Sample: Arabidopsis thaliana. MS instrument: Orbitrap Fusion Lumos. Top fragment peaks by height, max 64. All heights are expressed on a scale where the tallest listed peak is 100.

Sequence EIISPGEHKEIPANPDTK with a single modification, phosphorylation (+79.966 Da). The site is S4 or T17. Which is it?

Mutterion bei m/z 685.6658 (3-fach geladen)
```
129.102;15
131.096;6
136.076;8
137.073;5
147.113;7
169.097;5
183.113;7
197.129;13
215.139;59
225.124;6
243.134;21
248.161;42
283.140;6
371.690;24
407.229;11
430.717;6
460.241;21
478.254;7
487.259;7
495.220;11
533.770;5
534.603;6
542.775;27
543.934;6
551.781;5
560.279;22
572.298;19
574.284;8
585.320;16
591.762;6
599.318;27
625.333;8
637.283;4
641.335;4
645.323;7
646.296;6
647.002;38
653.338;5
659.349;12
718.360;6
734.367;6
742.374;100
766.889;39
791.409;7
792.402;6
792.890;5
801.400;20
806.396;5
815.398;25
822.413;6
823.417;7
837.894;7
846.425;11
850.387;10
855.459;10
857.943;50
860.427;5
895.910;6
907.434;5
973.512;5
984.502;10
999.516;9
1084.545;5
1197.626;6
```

The modification is placed on S4, which gives EIIS[Phospho]PGEHKEIPANPDTK. It is S4, and not T17, that fits y2 at 248.161, y7 at 742.374 and y14²⁺ at 766.889.

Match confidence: very strong, 99%
Interpreted peaks:
y1-H2O: 129.10
y1: 147.11
int. PA: 169.10
a2: 215.14
b2-H2O: 225.12
b2: 243.13
y2: 248.16
int. PAN: 283.14
y7²⁺: 371.69
y4: 460.24
b9-H3PO4²⁺: 487.26
int. PANPD: 495.22
b10-H3PO4²⁺: 551.78
y5: 574.28
b10-H2O²⁺: 591.76
y11²⁺: 625.33
y6: 645.32
y13²⁺: 718.36
y7: 742.37
y14²⁺: 766.89
y15-H3PO4²⁺: 801.40
b15-H2O²⁺: 837.89
y15²⁺: 850.39
y8: 855.46
y16-H3PO4²⁺: 857.94
b16-NH3²⁺: 895.91
b9-H3PO4: 973.51
y9: 984.50